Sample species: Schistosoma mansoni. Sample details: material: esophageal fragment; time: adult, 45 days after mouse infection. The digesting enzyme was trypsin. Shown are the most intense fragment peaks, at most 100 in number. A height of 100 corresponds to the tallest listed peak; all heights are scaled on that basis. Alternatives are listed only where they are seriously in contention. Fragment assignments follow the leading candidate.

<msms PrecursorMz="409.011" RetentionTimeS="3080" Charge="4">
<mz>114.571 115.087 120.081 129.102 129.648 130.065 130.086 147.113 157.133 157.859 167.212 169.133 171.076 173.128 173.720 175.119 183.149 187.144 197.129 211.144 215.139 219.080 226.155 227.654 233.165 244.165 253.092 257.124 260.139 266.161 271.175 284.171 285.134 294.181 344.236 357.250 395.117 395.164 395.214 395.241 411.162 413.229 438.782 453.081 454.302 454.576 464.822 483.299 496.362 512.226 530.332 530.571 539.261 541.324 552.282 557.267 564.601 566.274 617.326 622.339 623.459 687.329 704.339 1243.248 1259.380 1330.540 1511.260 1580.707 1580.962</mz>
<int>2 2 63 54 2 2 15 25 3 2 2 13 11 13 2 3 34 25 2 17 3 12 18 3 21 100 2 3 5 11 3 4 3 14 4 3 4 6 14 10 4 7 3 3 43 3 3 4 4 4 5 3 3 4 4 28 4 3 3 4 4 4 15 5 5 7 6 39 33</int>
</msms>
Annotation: {"y2": 244.165, "imm F": 120.081, "y1-H2O": 129.102, "y4": 454.302, "y1": 147.113, "y2-H2O": 226.155, "y1-NH3": 130.086, "b3": 413.229, "b4": 541.324, "b8++": 483.299, "y3": 357.250, "y4++": 227.654}
Sequence: KFHKPITLTIPLPK (prob. 99%)
Modifications: none
Formula: C80H133N19O17
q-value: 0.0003
Measured neutral mass: 1632.015 Da